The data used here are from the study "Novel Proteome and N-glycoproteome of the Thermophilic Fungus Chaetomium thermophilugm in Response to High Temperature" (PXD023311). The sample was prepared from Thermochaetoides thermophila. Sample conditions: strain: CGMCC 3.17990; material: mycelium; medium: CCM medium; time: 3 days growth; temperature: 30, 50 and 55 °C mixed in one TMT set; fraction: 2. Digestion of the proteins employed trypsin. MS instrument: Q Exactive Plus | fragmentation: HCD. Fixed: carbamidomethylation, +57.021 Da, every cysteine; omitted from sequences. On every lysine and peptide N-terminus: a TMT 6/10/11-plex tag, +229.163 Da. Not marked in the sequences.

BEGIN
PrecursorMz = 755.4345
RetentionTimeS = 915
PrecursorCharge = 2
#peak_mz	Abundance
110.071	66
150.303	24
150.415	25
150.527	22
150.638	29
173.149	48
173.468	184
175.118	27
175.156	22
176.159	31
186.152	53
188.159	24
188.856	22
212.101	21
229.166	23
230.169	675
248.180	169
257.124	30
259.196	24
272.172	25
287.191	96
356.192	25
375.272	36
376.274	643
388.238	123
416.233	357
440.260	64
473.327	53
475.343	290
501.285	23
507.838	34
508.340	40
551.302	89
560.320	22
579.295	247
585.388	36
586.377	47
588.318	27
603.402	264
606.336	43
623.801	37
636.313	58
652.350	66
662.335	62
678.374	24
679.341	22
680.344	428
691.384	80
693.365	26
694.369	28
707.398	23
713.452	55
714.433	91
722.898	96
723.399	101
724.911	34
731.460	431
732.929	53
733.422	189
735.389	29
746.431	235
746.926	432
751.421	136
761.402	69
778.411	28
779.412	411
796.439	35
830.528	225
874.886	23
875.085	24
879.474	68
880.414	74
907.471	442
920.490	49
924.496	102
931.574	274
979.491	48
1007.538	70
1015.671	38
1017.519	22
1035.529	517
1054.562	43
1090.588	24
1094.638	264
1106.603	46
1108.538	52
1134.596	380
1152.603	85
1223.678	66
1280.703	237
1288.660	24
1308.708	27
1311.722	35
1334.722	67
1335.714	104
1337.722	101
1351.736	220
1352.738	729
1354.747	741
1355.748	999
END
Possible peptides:
#1 GEYTVQQVK (high)
Mods: only the fixed ones; Calculated mass: 1508.8604 Da; Explained intensity: 57%; From protein: Imidazole glycerol phosphate synthase hisHF (CTHT_0040360, G0S9Y8); Location: 527-535; Protein's organism: Chaetomium thermophilum; Stretches of unproven order: none
Peak annotations: intact tag at 230.169, int. QQ at 257.124, a(1) at 259.196, b(1) at 287.191, int. VQQ at 356.192, y(1) at 376.274, a(2) at 388.238, b(2) at 416.233, y(2) at 475.343, a(3) at 551.302, b(3) at 579.295, y(3)-H2O at 585.388, y(3)-NH3 at 586.377, y(3) at 603.402, a(4) at 652.350, b(4)-H2O at 662.335, b(4) at 680.344, y(4)-H2O at 713.452, y(4)-NH3 at 714.433, y(4) at 731.460, precursor-H2O++ at 746.431, precursor-NH3++ at 746.926, a(5) at 751.421, b(5)-H2O at 761.402, b(5) at 779.412, y(5) at 830.528, a(6) at 879.474, b(6) at 907.471, y(6) at 931.574, a(7) at 1007.538, b(7)-H2O at 1017.519, b(7) at 1035.529, y(7) at 1094.638, a(8) at 1106.603, b(8) at 1134.596, y(8) at 1223.678